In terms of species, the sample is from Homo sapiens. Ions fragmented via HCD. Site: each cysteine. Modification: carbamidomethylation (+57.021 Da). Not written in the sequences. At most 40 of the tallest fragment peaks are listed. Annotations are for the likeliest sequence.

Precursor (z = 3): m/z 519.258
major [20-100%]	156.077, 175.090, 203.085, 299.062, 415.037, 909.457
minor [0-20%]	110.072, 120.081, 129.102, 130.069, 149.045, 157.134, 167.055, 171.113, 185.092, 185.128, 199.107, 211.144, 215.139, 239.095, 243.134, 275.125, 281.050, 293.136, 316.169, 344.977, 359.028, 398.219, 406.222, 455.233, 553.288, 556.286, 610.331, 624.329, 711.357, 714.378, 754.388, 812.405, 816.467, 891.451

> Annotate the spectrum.
175.090 a2
909.457 y8
203.085 b2
156.077 y1
711.357 y6
275.125 y2-18
455.233 y8^2
110.072 imm. H
293.136 y2
553.288 y4
891.451 y8-18
812.405 y7
120.081 imm. F
556.286 y10^2
406.222 y3
316.169 b3
624.329 y5
398.219 internal-FLH

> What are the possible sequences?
{"MALETTPTSAFLHH": "confident"}